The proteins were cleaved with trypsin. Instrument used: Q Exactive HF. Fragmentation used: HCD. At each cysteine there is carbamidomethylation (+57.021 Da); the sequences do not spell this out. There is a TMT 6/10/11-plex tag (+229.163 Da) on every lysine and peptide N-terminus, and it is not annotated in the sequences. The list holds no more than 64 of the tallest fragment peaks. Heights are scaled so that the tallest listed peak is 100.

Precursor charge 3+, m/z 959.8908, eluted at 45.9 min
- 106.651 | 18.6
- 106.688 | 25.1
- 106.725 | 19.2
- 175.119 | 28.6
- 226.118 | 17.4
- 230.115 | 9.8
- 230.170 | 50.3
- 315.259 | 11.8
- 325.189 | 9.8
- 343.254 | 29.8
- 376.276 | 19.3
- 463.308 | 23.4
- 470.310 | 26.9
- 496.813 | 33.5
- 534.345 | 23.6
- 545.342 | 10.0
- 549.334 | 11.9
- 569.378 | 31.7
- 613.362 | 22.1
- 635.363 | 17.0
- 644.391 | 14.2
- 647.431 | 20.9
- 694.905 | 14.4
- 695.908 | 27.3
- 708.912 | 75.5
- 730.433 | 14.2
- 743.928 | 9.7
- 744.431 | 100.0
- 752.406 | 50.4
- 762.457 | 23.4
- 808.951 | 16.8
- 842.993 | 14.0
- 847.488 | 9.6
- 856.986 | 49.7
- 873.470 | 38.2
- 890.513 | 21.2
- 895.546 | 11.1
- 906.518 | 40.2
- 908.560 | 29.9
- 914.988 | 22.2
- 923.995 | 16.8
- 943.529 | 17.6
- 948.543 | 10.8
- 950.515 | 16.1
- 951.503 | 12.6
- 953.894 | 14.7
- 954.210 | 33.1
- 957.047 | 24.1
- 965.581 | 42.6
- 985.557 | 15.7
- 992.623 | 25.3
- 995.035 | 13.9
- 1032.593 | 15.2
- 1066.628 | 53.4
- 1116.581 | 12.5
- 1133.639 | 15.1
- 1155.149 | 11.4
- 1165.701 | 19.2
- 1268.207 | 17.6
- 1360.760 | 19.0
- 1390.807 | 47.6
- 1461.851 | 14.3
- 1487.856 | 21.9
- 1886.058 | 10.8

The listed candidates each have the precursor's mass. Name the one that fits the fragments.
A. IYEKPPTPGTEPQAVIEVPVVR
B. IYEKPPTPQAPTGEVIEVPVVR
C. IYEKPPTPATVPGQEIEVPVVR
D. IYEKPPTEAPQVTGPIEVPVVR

D = IYEKPPTEAPQVTGPIEVPVVR.

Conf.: near certain, 99%
Labelled peaks: {"y1": 175.119, "y4": 470.310, "y5": 569.378, "y8": 908.560, "y9": 965.581, "y10": 1066.628, "y11": 1165.701, "y13": 1390.807, "y13++": 695.908, "y14": 1461.851, "y18": 1886.058, "y18++": 943.529, "y21++": 1268.207, "b1": 343.254, "b3": 635.363, "b4": 992.623, "b4++": 496.813, "b5++": 545.342, "b7++": 644.391, "b8++": 708.912, "b9": 1487.856, "b9++": 744.431, "b11++": 856.986, "b12++": 906.518, "b13++": 957.047, "b14++": 985.557, "b17++": 1155.149, "a1": 315.259, "p-H2O+++": 953.894, "p-NH3+++": 954.210, "int(PQ)": 226.118, "int(PQV)": 325.189, "cleaved tag": 230.170}